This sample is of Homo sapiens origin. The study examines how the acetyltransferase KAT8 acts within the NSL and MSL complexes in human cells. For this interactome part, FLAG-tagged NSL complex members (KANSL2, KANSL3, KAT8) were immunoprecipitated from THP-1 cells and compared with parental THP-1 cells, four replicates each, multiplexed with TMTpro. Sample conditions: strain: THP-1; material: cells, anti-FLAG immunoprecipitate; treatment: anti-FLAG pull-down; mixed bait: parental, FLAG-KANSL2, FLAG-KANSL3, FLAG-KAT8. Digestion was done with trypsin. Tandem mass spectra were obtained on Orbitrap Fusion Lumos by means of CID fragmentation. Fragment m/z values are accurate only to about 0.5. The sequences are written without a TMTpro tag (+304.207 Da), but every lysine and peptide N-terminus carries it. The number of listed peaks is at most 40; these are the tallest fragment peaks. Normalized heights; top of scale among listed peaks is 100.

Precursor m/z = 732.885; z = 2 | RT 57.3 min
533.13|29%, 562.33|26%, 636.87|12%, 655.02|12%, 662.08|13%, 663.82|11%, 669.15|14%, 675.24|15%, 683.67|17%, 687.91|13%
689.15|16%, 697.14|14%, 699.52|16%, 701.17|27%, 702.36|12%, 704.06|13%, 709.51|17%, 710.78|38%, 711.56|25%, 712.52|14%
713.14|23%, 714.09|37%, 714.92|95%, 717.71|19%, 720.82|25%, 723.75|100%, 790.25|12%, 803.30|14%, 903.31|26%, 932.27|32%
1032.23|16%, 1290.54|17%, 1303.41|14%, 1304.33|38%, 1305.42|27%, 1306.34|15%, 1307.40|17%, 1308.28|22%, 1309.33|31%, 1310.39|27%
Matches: {"QELQETQER": "high"}
Chemical formula: C54[13C]7H102N16[15N]2O23 | Monoisotopic mass: 1463.7541 Da | Intensity explained: 31% | Bonds covered: 6 of 8 | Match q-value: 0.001 | Organism: Homo sapiens
Fragment assignments:
533.13|29% <y4>, 562.33|26% <b2>, 636.87|12% <?>, 655.02|12% <?>, 662.08|13% <y5>, 663.82|11% <?>, 669.15|14% <?>, 675.24|15% <b3>, 683.67|17% <?>, 687.91|13% <?>
689.15|16% <?>, 697.14|14% <?>, 699.52|16% <?>, 701.17|27% <?>, 702.36|12% <?>, 704.06|13% <?>, 709.51|17% <?>, 710.78|38% <?>, 711.56|25% <?>, 712.52|14% <?>
713.14|23% <?>, 714.09|37% <?>, 714.92|95% <?>, 717.71|19% <?>, 720.82|25% <?>, 723.75|100% <prec-H2O^2>, 790.25|12% <y6>, 803.30|14% <b4>, 903.31|26% <y7>, 932.27|32% <b5>
1032.23|16% <y8>, 1290.54|17% <b8>, 1303.41|14% <?>, 1304.33|38% <?>, 1305.42|27% <?>, 1306.34|15% <?>, 1307.40|17% <?>, 1308.28|22% <?>, 1309.33|31% <?>, 1310.39|27% <?>